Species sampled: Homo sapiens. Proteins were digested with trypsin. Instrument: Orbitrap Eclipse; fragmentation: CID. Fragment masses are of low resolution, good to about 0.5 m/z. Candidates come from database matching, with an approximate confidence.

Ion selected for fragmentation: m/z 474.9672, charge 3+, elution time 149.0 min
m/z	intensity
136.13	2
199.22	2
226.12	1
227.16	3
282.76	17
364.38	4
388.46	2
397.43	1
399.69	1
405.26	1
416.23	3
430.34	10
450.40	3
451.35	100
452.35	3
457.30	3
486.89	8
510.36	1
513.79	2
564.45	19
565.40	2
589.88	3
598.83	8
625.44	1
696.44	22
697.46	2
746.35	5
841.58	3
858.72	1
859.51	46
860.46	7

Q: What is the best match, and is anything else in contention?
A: ILGLLDAYLK[TMTpro]
Probability: 0.99

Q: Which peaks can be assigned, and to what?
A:
451.35: y1
859.51: b8
696.44: b7
564.45: y2
282.76: y2 2+
430.34: b8 2+
598.83: y8 2+
486.89: b9 2+
860.46: b8 iso1
364.38: y3 2+
452.35: y1 iso1
589.88: y8-H2O 2+
841.58: b8-H2O
227.16: b2
457.30: y5 2+
697.46: b7 iso1
199.22: a2
565.40: y2 iso1
136.13: imm Y
625.44: b6
510.36: b5

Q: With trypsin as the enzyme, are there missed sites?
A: No missed cleavages.

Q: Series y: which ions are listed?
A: y1, y2, y3, y5 and y8.

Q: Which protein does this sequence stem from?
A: Elongation factor 1-gamma (EEF1G, P26641), residues 138 to 147.

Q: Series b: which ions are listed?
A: b2, b5, b6, b7, b8 and b9.